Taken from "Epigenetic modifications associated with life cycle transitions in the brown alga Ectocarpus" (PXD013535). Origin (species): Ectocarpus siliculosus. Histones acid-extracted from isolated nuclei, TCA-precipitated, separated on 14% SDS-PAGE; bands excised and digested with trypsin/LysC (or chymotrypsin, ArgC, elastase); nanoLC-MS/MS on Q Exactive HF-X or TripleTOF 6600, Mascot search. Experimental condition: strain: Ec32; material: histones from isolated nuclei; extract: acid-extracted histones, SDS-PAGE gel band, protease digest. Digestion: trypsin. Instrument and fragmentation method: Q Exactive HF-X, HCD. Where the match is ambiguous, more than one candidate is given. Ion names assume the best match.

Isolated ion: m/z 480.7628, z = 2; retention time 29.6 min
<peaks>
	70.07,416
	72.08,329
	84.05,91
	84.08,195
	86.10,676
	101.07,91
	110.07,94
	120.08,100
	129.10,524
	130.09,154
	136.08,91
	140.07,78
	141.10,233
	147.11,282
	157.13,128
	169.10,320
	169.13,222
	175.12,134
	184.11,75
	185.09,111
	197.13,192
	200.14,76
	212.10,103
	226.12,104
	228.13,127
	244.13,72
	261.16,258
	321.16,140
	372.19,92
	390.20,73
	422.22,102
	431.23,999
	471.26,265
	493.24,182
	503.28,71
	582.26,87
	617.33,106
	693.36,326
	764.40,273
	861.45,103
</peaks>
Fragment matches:
Imm-P: 70.07
Imm-V: 72.08
Imm-K-NH3: 84.08
Imm-L/I: 86.10
y1-H2O: 129.10
y1-NH3: 130.09
internal PA-CO: 141.10
y1: 147.11
internal PA: 169.10
a2: 169.13
b2: 197.13
y2: 321.16
y8-H2O^2: 422.22
y8^2: 431.23
y4: 493.24
y6: 693.36
y7: 764.40
y8: 861.45
Call: VPASITAC(pam)K (prob. 0.75); else anything else (prob. 0.25)